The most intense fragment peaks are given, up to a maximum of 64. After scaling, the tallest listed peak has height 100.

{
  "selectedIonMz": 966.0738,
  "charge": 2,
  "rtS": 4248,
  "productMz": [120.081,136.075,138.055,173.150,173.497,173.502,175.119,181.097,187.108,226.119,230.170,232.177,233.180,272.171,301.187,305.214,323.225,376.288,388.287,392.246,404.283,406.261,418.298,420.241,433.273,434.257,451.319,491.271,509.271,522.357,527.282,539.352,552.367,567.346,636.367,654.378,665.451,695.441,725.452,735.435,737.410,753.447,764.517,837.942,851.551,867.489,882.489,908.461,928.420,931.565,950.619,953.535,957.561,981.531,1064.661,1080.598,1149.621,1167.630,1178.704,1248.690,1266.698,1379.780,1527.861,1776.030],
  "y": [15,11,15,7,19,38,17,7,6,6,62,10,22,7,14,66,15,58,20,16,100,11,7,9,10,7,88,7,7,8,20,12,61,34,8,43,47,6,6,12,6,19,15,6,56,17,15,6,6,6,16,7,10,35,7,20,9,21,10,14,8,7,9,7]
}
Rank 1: (+304.21)-VYSVNNVSVITK(+304.21)
Assignment confidence: almost certain
Modified residues: a TMTpro tag on the N-terminus and a TMTpro tag on K12; Molecular formula: C75[13C]14H149N17[15N]4O25; Precursor error: -2.8 ppm; Source protein: Ankyrin repeat domain 13a (Ankrd13a, A0A8I5ZL63); Position in protein: 487-498; Protein's organism: Rattus norvegicus; Measured neutral mass: 1930.133 Da
Fragment assignments: Imm-Y = 136.075, internal-SV = 187.108, whole tag = 305.214, a1 = 376.288, b1 = 404.283, y1 = 451.319, a2 = 539.352, y2 = 552.367, b2 = 567.346, b3-H2O = 636.367, b3 = 654.378, y3 = 665.451, a4 = 725.452, b4-H2O = 735.435, b4 = 753.447, y4 = 764.517, y5 = 851.551, b5 = 867.489, y6 = 950.619, a6 = 953.535, parent-NH3++ = 957.561, b6 = 981.531, y7 = 1064.661, b7 = 1080.598, b8-H2O = 1149.621, b8 = 1167.630, y8 = 1178.704, b9-H2O = 1248.690, b9 = 1266.698, b10 = 1379.780, y11 = 1527.861

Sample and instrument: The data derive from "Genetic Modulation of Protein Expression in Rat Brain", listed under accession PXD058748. This one is from Rattus norvegicus. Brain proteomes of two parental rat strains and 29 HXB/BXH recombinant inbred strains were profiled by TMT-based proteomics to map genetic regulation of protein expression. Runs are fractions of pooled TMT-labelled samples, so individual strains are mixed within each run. The peptides come from proteins digested with trypsin. Acquisition details: instrument Orbitrap Fusion, fragmentation HCD.